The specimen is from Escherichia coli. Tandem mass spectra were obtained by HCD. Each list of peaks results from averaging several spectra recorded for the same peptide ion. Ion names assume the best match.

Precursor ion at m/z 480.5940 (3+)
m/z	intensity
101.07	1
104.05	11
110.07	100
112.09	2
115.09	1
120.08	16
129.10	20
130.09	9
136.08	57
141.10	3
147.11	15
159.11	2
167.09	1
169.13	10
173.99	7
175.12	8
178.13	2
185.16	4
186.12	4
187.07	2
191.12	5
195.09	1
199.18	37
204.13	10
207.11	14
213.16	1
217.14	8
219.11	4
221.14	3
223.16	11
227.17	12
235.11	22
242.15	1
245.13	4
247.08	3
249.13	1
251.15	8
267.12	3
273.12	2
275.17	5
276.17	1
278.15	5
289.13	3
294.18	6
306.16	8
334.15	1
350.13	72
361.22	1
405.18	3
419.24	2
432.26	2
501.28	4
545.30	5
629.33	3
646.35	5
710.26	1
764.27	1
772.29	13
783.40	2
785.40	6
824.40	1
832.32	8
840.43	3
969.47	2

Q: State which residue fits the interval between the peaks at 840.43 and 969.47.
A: A difference of 129.04 is observed; it matches glutamate (E), residue mass 129.04.

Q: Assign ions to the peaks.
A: y1 +K at 147.11, y2 +G at 204.13, y3 +A at 275.17, y7 at 545.30, y8 +T at 646.35, y10 +GH at 840.43, y11 +E at 969.47, b2 +II at 227.17, y1-H2O at 129.10, y1-NH3 at 130.09, y2-H2O at 186.12, a2 at 199.18, Imm-M at 104.05, Imm-H at 110.07, y3 isotope at 276.17

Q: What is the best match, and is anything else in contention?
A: IILMEGHTGAAAAGK
Match probability: 99%

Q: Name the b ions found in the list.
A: b2.

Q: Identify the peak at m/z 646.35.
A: m/z 646.35 is y8: the last 8 residues (TGAAAAGK), charge 1+.